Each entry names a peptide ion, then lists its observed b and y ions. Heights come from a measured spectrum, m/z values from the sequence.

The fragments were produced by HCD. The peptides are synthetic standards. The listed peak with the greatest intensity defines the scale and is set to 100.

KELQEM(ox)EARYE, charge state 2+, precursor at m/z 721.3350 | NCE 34
148.0604	8	y1
258.1448	47	b2
311.1237	22	y2
371.2289	53	b3
407.6736	2	y6²⁺
467.2249	33	y3
499.2875	11	b4
536.2242	3	y8²⁺
538.2620	100	y4
566.2768	34	b9²⁺
592.7662	5	y9²⁺
628.3301	14	b5
647.8085	9	b10²⁺
667.3046	49	y5
775.3655	3	b6
814.3400	39	y6
904.4081	9	b7
943.3826	66	y7
975.4452	5	b8
1071.4412	47	y8
1131.5463	3	b9
1184.5253	66	y9
1313.5677	36	y10

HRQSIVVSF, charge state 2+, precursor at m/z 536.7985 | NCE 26
166.0863	19	y1
253.1183	64	y2
255.1326	1	b4²⁺
294.1673	2	b2
311.6746	12	b5²⁺
352.1867	11	y3
361.2088	75	b6²⁺
410.7430	100	b7²⁺
422.2259	1	b3
451.2551	3	y4
454.2591	76	b8²⁺
509.2579	2	b4
564.3392	1	y5
622.3420	16	b5
721.4104	51	b6
779.4298	1	y7
820.4788	50	b7
907.5108	6	b8
935.5309	1	y8

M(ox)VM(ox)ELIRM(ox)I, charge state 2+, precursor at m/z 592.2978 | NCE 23
132.1019	3	y1
247.1111	46	b2
279.1373	17	y2
394.1465	18	b3
435.2384	80	y3
453.2328	7	b7²⁺
469.2459	14	y7²⁺
518.7801	7	y8²⁺
523.1891	17	b4
526.7505	45	b8²⁺
548.3225	55	y4
636.2731	36	b5
661.4066	21	y5
749.3572	30	b6
790.4492	41	y6
905.4583	17	b7
937.4846	100	y7
1036.5530	8	y8

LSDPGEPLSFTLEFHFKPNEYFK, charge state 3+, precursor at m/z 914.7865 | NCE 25
201.1234	3	b2
316.1503	11	b3
470.2245	4	b5
599.2672	22	b6
678.8404	4	y10²⁺
797.3828	4	y6
896.4360	18	b9
909.4409	10	b16²⁺
923.9618	4	y14²⁺
967.4778	6	y15²⁺
1024.0198	4	y16²⁺
1072.5463	100	y8
1165.5782	10	y19²⁺
1209.6051	5	y9
1214.1046	31	y20²⁺
1257.6361	5	b12
1271.6180	5	y21²⁺